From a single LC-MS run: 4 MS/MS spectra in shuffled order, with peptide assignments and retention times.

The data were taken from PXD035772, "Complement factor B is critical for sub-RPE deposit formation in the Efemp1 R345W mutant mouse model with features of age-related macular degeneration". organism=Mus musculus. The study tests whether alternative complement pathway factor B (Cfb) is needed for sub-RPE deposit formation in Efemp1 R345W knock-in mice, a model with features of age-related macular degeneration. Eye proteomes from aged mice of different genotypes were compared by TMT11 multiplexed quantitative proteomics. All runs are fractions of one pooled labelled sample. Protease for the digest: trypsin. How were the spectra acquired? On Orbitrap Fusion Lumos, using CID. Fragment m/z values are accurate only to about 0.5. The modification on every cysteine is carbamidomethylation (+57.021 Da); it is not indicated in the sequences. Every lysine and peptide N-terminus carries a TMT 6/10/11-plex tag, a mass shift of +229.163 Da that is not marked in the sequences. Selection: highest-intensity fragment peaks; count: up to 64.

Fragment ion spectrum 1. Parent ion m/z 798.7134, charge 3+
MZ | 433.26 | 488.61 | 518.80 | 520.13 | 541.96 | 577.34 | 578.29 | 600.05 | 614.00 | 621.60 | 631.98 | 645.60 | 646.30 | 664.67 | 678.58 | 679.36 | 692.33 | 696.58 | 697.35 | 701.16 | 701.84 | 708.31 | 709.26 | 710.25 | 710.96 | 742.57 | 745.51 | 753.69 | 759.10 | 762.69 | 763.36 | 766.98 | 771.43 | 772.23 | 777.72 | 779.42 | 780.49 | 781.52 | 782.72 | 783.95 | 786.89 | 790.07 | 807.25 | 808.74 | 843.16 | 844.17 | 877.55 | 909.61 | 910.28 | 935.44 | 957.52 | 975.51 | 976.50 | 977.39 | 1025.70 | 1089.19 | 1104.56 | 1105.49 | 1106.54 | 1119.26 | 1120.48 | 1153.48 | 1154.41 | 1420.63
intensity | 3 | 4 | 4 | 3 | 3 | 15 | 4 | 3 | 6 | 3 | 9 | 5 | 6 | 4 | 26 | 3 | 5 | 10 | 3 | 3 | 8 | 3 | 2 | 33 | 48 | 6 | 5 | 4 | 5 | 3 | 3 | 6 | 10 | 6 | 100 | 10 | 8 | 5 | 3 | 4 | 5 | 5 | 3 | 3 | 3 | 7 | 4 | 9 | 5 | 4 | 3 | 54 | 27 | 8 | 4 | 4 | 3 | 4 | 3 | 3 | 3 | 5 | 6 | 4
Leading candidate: DSM(ox)EVQW(diox)HEPVSDGGSK
P(correct): 0.90
Runners-up: none close
Fragment ions:
y(4): 577.34
y(4) isotope: 578.29
y(5): 692.33
b(4): 708.31
b(9)^2: 710.25
y(6): 779.42
b(5): 807.25
b(13)^2: 909.61
b(6): 935.44
y(8): 975.51
y(8) isotope: 976.50
y(16)^2: 1025.70
y(9): 1104.56
b(7): 1153.48
Eluted at 71.0 min

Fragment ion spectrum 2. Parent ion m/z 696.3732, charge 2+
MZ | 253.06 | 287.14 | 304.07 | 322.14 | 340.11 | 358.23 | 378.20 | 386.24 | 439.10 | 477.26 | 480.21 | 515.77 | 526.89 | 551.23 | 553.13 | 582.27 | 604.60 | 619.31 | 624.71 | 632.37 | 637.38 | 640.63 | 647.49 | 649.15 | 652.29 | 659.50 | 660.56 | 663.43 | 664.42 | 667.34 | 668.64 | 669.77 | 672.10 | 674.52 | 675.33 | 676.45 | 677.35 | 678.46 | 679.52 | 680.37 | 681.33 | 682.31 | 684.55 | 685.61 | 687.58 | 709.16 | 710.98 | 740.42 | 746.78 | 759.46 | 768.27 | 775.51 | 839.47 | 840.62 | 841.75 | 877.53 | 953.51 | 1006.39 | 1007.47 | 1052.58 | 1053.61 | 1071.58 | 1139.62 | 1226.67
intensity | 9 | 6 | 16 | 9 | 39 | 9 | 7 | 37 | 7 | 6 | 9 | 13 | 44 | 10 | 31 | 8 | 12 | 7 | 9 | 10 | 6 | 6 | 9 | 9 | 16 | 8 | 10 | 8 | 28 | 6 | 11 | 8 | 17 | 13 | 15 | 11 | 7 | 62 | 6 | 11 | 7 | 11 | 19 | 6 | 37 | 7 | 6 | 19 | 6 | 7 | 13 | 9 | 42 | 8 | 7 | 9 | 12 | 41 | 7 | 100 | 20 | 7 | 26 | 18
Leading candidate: GVPGSIVNVSSM(ox)
P(correct): 0.99
Runners-up: none close
Fragment ions:
y(2): 253.06
b(1): 287.14
y(3)-18: 322.14
y(3): 340.11
a(2): 358.23
b(2): 386.24
y(4): 439.10
y(5): 553.13
y(6): 652.29
parent-18^2: 687.58
b(6): 740.42
b(7): 839.47
b(7) isotope: 840.62
b(8): 953.51
y(10): 1006.39
y(10) isotope: 1007.47
b(9): 1052.58
b(9) isotope: 1053.61
b(10): 1139.62
b(11): 1226.67
Eluted at 123.9 min

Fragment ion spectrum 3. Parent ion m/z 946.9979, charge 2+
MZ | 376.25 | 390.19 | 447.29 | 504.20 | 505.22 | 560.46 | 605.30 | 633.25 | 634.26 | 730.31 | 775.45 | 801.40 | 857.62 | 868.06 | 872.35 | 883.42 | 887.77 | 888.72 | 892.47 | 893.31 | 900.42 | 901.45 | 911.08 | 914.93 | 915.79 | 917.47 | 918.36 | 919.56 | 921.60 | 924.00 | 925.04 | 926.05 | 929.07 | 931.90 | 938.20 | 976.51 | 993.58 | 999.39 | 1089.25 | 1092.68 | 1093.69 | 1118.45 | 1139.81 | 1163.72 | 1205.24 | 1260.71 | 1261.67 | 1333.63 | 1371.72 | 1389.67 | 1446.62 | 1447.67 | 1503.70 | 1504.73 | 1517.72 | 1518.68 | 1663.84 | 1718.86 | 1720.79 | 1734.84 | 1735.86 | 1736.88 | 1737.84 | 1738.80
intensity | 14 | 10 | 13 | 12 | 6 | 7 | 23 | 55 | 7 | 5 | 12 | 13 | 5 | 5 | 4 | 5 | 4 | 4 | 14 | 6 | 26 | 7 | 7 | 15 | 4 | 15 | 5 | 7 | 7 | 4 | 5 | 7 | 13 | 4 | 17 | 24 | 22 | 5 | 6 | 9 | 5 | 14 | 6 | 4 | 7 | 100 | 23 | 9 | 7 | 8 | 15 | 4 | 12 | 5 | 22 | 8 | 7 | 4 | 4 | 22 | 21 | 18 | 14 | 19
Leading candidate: CNEPAVW(diox)SQLAK
P(correct): 0.90
Runners-up: none close
Fragment ions:
y(1): 376.25
b(1): 390.19
y(2): 447.29
b(2): 504.20
y(3): 560.46
a(3): 605.30
b(3): 633.25
b(3) isotope: 634.26
b(4): 730.31
y(5): 775.45
b(5): 801.40
a(6): 872.35
b(6)-17: 883.42
b(6): 900.42
b(6) isotope: 901.45
parent-18^2: 938.20
y(6)-17: 976.51
y(6): 993.58
y(7): 1092.68
y(7) isotope: 1093.69
b(7): 1118.45
y(8): 1163.72
y(9): 1260.71
y(9) isotope: 1261.67
b(9): 1333.63
y(10)-18: 1371.72
y(10): 1389.67
b(10): 1446.62
b(10) isotope: 1447.67
y(11): 1503.70
y(11) isotope: 1504.73
b(11): 1517.72
b(11) isotope: 1518.68
Eluted at 125.5 min

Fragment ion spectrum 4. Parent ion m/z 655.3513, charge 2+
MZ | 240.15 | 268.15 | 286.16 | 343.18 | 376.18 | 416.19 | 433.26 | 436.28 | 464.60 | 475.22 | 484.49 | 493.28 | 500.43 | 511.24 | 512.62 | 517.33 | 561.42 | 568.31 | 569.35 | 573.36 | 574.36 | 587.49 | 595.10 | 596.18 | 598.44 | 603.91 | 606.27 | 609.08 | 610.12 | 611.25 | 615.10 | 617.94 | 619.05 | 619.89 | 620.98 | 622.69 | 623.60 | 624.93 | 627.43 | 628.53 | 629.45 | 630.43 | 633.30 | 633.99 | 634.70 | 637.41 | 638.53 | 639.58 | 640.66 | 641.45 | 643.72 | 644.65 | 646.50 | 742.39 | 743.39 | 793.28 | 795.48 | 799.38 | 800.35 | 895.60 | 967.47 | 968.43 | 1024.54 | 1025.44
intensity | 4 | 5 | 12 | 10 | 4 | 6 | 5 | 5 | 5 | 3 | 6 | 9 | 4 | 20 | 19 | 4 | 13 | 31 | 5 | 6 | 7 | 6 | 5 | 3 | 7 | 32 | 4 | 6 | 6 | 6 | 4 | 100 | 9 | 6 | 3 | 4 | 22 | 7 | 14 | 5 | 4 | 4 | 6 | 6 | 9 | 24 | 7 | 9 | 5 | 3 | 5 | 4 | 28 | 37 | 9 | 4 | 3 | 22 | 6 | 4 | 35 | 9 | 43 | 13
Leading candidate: GETGPAGPAGPIG
P(correct): 0.99
Runners-up: none close
Fragment ions:
y(3)-18: 268.15
y(3): 286.16
y(4): 343.18
b(2): 416.19
y(6)-18: 493.28
y(6): 511.24
b(3): 517.33
y(7): 568.31
y(7) isotope: 569.35
b(4): 574.36
parent-18^2: 646.50
b(6): 742.39
b(6) isotope: 743.39
b(7): 799.38
b(7) isotope: 800.35
b(9): 967.47
b(9) isotope: 968.43
b(10): 1024.54
b(10) isotope: 1025.44
Eluted at 80.7 min